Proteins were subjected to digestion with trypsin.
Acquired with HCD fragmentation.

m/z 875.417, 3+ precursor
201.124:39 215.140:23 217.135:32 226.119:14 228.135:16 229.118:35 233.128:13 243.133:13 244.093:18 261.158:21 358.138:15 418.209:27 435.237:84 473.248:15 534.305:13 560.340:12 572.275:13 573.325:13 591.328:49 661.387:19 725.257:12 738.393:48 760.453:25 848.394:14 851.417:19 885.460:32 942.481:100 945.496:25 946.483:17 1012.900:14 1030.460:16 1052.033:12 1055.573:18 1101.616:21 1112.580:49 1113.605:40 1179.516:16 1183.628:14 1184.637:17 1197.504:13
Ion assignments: 435.237 [y3 +PYR], 534.305 [y4 +V], 591.328 [y5 +G], 738.393 [y6 +F], 885.460 [y7 +F], 942.481 [y8 +G], 1055.573 [y9 +L], 1112.580 [y10 +G], 1183.628 [y11 +A], 215.140 [b2 +LT], 572.275 [b5 +NDQ], 848.394 [b7 +FE], 1197.504 [b10 +FDS], 418.209 [y3-NH3], 1179.516 [b10-H2O], 228.135 [int. GLG], 244.093 [int. DQ], 358.138 [int. NDQ], 1184.637 [y11 13C]
Peptide call: LTNDQFEFDSPFAGLGFFGVPYR, probable, 90%
Modified residues: none
Monoisotopic mass: 2623.2383 Da
Cleavages seen: 13 of 22
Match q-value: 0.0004
Precursor neutral mass: 2623.229 Da
Stretches of unproven order: L1-T2, N3-Q5, F6-E7, F8-S10, P11-F12, P21-R23